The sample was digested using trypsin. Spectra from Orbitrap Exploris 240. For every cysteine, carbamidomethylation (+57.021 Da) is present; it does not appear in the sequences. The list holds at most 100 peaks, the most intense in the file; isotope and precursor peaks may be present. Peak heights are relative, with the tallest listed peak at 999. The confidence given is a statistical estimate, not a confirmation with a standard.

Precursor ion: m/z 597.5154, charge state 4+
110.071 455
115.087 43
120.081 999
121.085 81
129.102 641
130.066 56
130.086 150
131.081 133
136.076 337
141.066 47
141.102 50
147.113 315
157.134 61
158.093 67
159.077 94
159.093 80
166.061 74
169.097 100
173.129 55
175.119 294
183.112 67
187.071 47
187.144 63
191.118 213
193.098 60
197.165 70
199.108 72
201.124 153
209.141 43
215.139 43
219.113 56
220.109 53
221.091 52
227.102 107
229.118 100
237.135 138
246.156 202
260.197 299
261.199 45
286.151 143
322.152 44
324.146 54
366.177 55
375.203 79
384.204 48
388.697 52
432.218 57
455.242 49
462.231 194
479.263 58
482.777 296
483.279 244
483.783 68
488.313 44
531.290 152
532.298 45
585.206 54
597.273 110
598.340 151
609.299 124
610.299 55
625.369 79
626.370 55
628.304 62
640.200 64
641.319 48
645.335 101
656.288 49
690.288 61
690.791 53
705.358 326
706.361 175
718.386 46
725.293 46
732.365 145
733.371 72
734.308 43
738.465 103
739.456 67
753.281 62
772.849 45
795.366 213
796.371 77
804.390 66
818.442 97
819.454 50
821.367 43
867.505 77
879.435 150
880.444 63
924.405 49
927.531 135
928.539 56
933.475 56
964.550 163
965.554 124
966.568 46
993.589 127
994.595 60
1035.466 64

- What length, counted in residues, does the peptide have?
  Residue count: 20.

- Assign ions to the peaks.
  175.12 -> y1 +R | 246.16 -> y2 +A | 375.20 -> y3 +E | 462.23 -> y4 +S | 609.30 -> y5 +F | 795.37 -> y7 +GE | 924.41 -> y8 +E | 219.11 -> b2 +AF | 455.24 -> b4 +VH | 641.32 -> b5 +W | 804.39 -> b6 +Y | 158.09 -> y1-NH3 | 191.12 -> a2 | 384.20 -> int. FVH | 110.07 -> immonium H | 120.08 -> immonium F | 136.08 -> immonium Y | 159.09 -> immonium W | 121.09 -> immonium F isotope | 610.30 -> y5 isotope | 796.37 -> y7 isotope

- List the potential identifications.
  AFVHWYMGEGREEGEFSEAR
Match confidence: firm
Likely interfering peptide: LDPELHLDIK, charge 2, m/z 596.83; its peaks: 147.11 -> y1 | 229.12 -> b2 | 260.20 -> y2 | 625.37 -> y5 | 705.36 -> b6 | 818.44 -> b7 | 933.48 -> b8 | 964.55 -> y8